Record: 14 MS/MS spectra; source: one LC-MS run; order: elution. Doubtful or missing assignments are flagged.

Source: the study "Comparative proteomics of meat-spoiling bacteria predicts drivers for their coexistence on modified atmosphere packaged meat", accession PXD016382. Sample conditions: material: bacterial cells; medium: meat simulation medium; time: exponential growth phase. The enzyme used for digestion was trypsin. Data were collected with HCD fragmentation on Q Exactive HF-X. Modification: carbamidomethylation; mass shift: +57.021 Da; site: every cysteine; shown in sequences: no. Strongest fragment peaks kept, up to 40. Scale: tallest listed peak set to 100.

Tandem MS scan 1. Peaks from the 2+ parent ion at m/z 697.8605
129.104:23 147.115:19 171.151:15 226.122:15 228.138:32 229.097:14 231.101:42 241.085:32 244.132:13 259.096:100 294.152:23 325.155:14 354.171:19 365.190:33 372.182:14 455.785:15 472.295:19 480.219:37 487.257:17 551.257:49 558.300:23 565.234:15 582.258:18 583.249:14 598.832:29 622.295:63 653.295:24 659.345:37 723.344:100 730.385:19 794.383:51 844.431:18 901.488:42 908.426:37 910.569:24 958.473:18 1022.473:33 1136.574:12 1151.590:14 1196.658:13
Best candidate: DKSYPSQLSGGQK
Chance of being right: 90%
Modifications: none
Chemical formula: C59H95N17O22
Precursor error: +16.3 ppm
Share of listed intensity explained: 10%
Fragment assignments: y(1) 147.115, y(9) 901.488, y(11) 1151.590, b(2) 244.132, y(4)-NH3 372.182, b(2)-H2O 226.122

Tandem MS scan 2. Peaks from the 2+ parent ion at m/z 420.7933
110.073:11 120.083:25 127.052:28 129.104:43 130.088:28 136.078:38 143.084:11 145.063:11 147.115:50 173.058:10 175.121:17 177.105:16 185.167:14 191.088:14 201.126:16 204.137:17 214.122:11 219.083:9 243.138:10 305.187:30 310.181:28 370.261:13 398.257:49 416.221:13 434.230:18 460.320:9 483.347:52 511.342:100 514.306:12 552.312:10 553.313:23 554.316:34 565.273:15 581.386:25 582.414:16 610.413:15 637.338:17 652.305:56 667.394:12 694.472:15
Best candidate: TRIPLLK
Chance of being right: 85%
Alternatives: anything else 15%
Modifications: none
Chemical formula: C39H73N11O9
Precursor error: +15.2 ppm
Share of listed intensity explained: 14%
Fragment assignments: y(1) 147.115, y(6) 2+ 370.261, b(5) 581.386, b(6) 694.472, y(1)-NH3 130.088

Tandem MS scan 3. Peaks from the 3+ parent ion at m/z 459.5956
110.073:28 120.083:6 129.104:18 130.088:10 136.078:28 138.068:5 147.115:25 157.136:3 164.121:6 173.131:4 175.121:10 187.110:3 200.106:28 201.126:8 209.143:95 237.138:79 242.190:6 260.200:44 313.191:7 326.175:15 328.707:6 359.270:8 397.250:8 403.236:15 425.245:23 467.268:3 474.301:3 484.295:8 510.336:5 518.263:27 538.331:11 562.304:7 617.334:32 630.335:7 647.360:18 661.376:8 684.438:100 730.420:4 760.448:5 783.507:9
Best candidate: KNLQYIVDVER
Chance of being right: 98%
Modifications: none
Chemical formula: C61H101N17O19
Precursor error: +13.8 ppm
Share of listed intensity explained: 21%
Protein match: DUF1129 domain-containing protein (BTBSAS_60091, A0A1D2JYV6)
Organism: Brochothrix thermosphacta
Fragment assignments: y(1) 175.121, y(3) 403.236, y(4) 518.263, y(5) 617.334, y(6) 730.420, b(4) 484.295, b(5) 647.360, b(6) 760.448, b(4)-NH3 467.268, b(5)-NH3 630.335, imm(Y) 136.078

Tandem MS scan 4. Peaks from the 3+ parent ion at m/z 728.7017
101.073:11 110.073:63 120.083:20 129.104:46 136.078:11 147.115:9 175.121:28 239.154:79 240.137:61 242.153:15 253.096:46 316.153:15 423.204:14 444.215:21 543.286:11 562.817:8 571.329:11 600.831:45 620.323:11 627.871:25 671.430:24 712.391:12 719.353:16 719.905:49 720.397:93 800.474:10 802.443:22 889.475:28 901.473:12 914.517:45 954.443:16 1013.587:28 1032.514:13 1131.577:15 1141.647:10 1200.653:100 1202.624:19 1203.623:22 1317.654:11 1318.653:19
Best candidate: EKGNSYGFAVNQSGNEELLK
Chance of being right: 90%
Modifications: none
Chemical formula: C94H146N26O34
Precursor error: +15.5 ppm
Share of listed intensity explained: 21%
Protein match: Glutamine ABC transporter substrate-binding protein GlnH (BTBSAS_90038, A0A1D2L6T5)
Organism: Brochothrix thermosphacta
Fragment assignments: y(1) 147.115, y(7) 802.443, y(8) 889.475, y(10) 1131.577, b(9) 954.443, y(1)-H2O 129.104, b(2)-H2O 240.137, imm(Q) 101.073, imm(F) 120.083, imm(Y) 136.078

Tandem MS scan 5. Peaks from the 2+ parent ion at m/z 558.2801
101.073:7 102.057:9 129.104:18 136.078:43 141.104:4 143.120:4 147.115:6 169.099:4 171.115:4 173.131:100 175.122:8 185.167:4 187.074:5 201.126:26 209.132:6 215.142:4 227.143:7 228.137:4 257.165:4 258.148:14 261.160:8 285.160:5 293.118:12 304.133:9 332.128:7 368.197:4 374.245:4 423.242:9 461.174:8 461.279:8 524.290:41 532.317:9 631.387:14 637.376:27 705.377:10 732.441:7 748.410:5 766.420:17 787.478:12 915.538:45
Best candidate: EGYEITTFR
Chance of being right: 99%
Modifications: none
Chemical formula: C50H74N12O17
Precursor error: +14.5 ppm
Share of listed intensity explained: 33%
Protein match: CCA-adding enzyme (cca, A0A1D2KUV8)
Organism: Brochothrix thermosphacta
Fragment assignments: y(1) 175.122, y(3) 423.242, y(4) 524.290, y(5) 637.376, y(6) 766.420, b(2) 187.074, y(6)-H2O 748.410, b(3)-H2O 332.128, b(4)-H2O 461.174, a(1) 102.057, imm(Y) 136.078

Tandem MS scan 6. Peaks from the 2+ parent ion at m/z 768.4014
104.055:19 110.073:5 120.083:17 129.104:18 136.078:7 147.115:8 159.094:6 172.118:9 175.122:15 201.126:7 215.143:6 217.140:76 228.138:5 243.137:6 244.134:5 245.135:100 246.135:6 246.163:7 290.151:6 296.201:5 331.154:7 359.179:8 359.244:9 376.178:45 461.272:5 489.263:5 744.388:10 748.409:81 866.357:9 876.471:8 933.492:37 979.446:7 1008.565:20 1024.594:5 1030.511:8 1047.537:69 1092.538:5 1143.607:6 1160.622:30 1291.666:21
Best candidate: MLMINGQPYEIAR
Chance of being right: 99%
Modifications: none
Chemical formula: C67H110N18O19S2
Precursor error: +16.0 ppm
Share of listed intensity explained: 76%
Protein match: DUF1027 domain-containing protein (BTBSAS_10106, A0A1D2LL36)
Organism: Brochothrix thermosphacta
Fragment assignments: y(1) 175.122, y(3) 359.244, y(6) 748.409, y(7) 876.471, y(8) 933.492, y(9) 1047.537, y(10) 1160.622, y(11) 1291.666, b(2) 245.135, b(3) 376.178, b(4) 489.263, y(9)-NH3 1030.511, a(2) 217.140, EI-CO internal 215.143, IN internal 228.138, EI internal 243.137, MIN internal 359.179, imm(M) 104.055, imm(Y) 136.078

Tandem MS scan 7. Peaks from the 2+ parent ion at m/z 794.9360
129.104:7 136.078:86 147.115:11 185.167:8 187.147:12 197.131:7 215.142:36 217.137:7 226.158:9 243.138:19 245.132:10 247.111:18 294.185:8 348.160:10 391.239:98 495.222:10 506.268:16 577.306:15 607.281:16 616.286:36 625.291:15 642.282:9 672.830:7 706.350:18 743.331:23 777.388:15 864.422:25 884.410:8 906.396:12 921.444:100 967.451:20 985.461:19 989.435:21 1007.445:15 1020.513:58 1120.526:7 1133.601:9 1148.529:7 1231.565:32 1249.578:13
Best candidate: YNNVEVAVINLQGR
Chance of being right: 60%
Alternatives: anything else 40%
Fragment assignments: imm(Y) 136.078

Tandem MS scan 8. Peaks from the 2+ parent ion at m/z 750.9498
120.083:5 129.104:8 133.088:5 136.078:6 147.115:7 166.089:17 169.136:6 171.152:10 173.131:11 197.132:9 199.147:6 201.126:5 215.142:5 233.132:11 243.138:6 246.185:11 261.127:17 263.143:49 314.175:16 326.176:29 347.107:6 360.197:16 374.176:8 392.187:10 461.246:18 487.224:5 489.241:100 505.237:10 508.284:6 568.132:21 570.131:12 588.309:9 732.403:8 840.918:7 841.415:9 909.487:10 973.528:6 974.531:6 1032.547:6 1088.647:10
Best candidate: VVDVGTGSGAIAITLK
Chance of being right: 90%
Modifications: none
Chemical formula: C66H117N17O22
Precursor error: +19.4 ppm
Share of listed intensity explained: 10%
Protein match: Release factor glutamine methyltransferase (prmC, A0A1D2LSR5)
Organism: Brochothrix thermosphacta
Fragment assignments: y(1) 147.115, y(12) 1088.647, b(2) 199.147, b(3) 314.175, a(2) 171.152

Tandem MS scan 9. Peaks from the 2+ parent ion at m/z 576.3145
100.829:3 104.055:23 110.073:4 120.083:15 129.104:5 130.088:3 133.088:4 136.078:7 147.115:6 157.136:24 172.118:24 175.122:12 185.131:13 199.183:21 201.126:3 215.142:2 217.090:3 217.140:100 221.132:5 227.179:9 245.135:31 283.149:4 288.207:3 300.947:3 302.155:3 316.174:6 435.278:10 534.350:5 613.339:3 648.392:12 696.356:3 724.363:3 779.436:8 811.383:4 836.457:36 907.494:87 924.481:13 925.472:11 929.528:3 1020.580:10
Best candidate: MLAGMNVFIR
Chance of being right: 99%
Modifications: none
Chemical formula: C51H86N14O12S2
Precursor error: +13.3 ppm
Share of listed intensity explained: 72%
Fragment assignments: y(1) 175.122, y(2) 288.207, y(3) 435.278, y(4) 534.350, y(5) 648.392, y(6) 779.436, y(7) 836.457, y(8) 907.494, y(9) 1020.580, b(2) 245.135, b(3) 316.174, a(2) 217.140, LA-CO internal 157.136, LA internal 185.131, imm(M) 104.055, imm(F) 120.083

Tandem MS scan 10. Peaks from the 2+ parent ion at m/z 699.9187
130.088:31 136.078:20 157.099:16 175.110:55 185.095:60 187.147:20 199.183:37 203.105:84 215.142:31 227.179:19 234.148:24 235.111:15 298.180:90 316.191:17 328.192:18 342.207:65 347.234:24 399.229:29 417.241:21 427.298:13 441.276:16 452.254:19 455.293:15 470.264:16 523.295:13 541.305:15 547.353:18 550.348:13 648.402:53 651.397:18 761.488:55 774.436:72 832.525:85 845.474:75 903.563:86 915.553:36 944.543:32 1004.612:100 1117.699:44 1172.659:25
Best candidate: LIDLVAPIGFGQR
Chance of being right: 90%
Modifications: none
Chemical formula: C65H107N17O17
Precursor error: +14.1 ppm
Share of listed intensity explained: 28%
Protein match: Transcription termination factor Rho (rho, A0A2X0QN42)
Organism: Brochothrix thermosphacta
Fragment assignments: y(7) 774.436, y(8) 845.474, y(9) 944.543, y(11) 1172.659, b(2) 227.179, b(3) 342.207, b(4) 455.293, a(2) 199.183, a(4) 427.298, DLV internal 328.192, DLVA internal 399.229, IDLV internal 441.276

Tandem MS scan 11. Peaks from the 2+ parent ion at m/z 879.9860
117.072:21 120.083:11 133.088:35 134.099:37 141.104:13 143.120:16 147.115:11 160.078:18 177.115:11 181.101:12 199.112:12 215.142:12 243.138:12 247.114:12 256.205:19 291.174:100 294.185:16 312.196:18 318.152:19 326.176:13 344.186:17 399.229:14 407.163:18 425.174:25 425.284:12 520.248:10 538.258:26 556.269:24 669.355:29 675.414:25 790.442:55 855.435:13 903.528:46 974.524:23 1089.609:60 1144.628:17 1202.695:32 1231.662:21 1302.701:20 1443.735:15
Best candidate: IETIASGLGINVMGLDR
Chance of being right: 90%
Modifications: none
Chemical formula: C75H131N21O25S
Precursor error: +13.0 ppm
Share of listed intensity explained: 15%
Fragment assignments: y(9) 974.524, y(11) 1144.628, y(12) 1231.662, y(13) 1302.701, b(2) 243.138, b(3) 344.186, b(3)-H2O 326.176, a(2) 215.142

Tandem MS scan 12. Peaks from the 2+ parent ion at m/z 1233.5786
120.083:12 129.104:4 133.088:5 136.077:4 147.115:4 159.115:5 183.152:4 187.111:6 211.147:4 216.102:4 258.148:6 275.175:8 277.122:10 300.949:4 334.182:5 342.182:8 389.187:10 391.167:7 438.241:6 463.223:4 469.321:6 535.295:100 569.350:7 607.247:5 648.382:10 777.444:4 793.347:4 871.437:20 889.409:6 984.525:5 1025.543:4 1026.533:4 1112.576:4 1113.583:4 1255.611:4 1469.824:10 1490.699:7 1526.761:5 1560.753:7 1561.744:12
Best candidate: SVFENTDIADDFSTFEIPYQK
Chance of being right: 90%
Modifications: none
Chemical formula: C112H160N24O39
Precursor error: +6.2 ppm
Share of listed intensity explained: 73%
Protein match: Ribonuclease Z (rnz, A0A1D2LRT5)
Organism: Brochothrix thermosphacta
Fragment assignments: y(1) 147.115, y(2) 275.175, y(3) 438.241, y(4) 535.295, y(5) 648.382, y(8) 1025.543, y(9) 1112.576, y(13) 1560.753, b(2) 187.111, b(3) 334.182, b(4) 463.223, b(7) 793.347, y(1)-H2O 129.104, y(2)-NH3 258.148, b(8)-NH3 889.409, a(2) 159.115, IP-CO internal 183.152, IP internal 211.147, NT internal 216.102, FE internal 277.122, PYQ internal 389.187, FEN internal 391.167, imm(F) 120.083, imm(Y) 136.077, y(9) iso1 1113.583, y(13) iso1 1561.744

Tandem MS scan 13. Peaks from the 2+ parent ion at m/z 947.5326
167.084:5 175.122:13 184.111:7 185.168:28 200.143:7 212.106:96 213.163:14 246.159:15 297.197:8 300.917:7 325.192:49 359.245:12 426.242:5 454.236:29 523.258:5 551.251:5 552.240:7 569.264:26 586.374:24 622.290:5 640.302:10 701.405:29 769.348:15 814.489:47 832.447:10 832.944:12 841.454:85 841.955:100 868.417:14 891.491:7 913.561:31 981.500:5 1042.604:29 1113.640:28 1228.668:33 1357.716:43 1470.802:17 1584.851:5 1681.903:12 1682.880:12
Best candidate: IVPNIEDAEVLDNLLAR
Chance of being right: 99%
Modifications: none
Chemical formula: C83H140N22O28
Precursor error: +15.8 ppm
Share of listed intensity explained: 89%
Protein match: Component of an iron-sulfur oxidase (lutB, A0A1D2KNF7)
Organism: Brochothrix thermosphacta
Fragment assignments: y(1) 175.122, y(2) 246.159, y(3) 359.245, y(5) 586.374, y(6) 701.405, y(7) 814.489, y(8) 913.561, y(9) 1042.604, y(10) 1113.640, y(11) 1228.668, y(12) 1357.716, y(13) 1470.802, y(14) 1584.851, y(15) 1681.903, y(15) 2+ 841.454, b(2) 213.163, b(9) 981.500, y(15)-H2O 2+ 832.447, y(15)-NH3 2+ 832.944, a(2) 185.168, PN-CO internal 184.111, PN internal 212.106, PNI internal 325.192, PNIE internal 454.236, PNIED internal 569.264, PNIEDA internal 640.302, y(15) 2+ iso1 841.955

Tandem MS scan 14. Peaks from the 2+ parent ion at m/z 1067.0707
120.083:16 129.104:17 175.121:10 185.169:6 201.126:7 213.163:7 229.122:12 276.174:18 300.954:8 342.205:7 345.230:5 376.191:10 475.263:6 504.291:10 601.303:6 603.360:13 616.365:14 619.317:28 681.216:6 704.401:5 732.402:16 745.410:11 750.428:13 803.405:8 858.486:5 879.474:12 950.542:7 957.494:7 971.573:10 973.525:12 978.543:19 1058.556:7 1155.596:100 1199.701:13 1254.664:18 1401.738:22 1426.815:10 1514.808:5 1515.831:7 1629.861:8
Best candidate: DIFKDIFVPTPEDWAALR
Chance of being right: 99%
Modifications: none
Chemical formula: C101H149N23O28
Precursor error: +15.3 ppm
Share of listed intensity explained: 68%
Fragment assignments: y(1) 175.121, y(5) 616.365, y(8) 957.494, y(10) 1155.596, y(11) 1254.664, y(12) 1401.738, y(14) 1629.861, b(2) 229.122, b(3) 376.191, b(4) 504.291, b(5) 619.317, b(6) 732.402, b(7) 879.474, b(8) 978.543, b(5)-H2O 601.303, a(2) 201.126, a(8) 950.542, p-NH3 2+ 1058.556, FK internal 276.174, DIFV internal 475.263, imm(F) 120.083